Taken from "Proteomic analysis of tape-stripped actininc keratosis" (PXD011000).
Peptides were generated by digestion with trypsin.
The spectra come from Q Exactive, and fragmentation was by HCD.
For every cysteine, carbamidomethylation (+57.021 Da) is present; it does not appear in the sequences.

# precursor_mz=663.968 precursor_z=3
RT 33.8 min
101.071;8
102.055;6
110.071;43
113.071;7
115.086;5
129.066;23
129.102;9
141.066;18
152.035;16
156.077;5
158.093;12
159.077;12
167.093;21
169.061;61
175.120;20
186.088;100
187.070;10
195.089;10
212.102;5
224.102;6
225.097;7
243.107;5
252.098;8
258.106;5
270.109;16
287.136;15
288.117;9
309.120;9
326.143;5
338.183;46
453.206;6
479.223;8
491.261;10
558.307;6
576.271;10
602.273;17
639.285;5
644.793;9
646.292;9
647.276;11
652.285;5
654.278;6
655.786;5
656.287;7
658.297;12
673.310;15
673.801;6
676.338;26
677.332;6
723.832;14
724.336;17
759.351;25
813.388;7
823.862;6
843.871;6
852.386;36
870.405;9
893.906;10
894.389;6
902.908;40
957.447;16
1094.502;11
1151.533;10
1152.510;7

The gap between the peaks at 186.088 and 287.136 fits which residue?
It works out to 101.048, which fits threonine (T) (residue mass 101.048).

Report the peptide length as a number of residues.
20 amino acid residues.

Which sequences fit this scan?
GQTGEATGHGHSGHGQSTQR (very high)

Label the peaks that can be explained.
mz,ion
175.12,y1
491.26,y4
676.34,y6
813.39,y7
870.41,y8
957.45,y9
479.22,y9 2+
1094.50,y10
1151.53,y11
576.27,y11 2+
644.79,y12 2+
673.31,y13 2+
723.83,y14 2+
759.35,y15 2+
823.86,y16 2+
852.39,y17 2+
902.91,y18 2+
602.27,y18 3+
186.09,b2
287.14,b3
843.87,y17-NH3 2+
893.91,y18-H2O 2+
894.39,y18-NH3 2+
169.06,b2-NH3
270.11,b3-NH3
326.14,b4-H2O
158.09,a2
658.30,precursor-NH3 3+
141.07,internal TG-H2O
159.08,internal TG
167.09,internal GH-CO
187.07,internal GE
195.09,internal GH
225.10,internal HS
288.12,internal TGE
101.07,imm(Q)
102.06,imm(E)
110.07,imm(H)
724.34,y14 2+ isotope